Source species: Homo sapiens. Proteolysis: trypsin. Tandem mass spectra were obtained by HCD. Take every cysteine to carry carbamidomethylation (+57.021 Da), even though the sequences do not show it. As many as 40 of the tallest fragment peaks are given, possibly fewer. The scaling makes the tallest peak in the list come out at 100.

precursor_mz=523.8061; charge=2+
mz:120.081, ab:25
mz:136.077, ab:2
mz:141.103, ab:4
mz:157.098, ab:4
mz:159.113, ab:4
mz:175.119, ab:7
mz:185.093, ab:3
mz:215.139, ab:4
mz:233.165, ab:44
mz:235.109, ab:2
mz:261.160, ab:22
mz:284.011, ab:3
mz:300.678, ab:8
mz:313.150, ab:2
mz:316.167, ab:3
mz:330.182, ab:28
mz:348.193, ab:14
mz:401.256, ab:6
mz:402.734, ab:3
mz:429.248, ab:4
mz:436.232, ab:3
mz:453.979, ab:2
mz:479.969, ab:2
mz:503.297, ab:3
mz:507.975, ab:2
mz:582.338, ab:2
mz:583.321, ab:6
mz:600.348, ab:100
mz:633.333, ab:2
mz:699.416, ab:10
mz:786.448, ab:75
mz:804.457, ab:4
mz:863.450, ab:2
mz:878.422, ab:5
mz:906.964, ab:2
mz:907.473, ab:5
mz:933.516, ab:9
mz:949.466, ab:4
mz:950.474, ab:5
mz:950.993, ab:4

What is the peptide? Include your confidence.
{"LFSVPSQLR": 0.99}

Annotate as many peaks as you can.
120.081 (immonium F); 157.098 (internal PS-CO); 175.119 (y1); 185.093 (internal PS); 233.165 (a2); 235.109 (internal FS); 261.160 (b2); 300.678 (y5 2+); 313.150 (internal PSQ); 330.182 (b3-H2O); 348.193 (b3); 429.248 (b4-H2O); 503.297 (y4); 582.338 (y5-H2O); 583.321 (y5-NH3); 600.348 (y5); 699.416 (y6); 786.448 (y7); 933.516 (y8)

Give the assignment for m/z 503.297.
What appears at m/z 503.297 is y4, namely the last 4 residues (SQLR), charge 1+.

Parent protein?
Uncharacterized protein C19orf44 (C19orf44, Q9H6X5), residues 251 to 259.

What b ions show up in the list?
b2 and b3.

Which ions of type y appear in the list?
y1, y4, y5, y6, y7 and y8.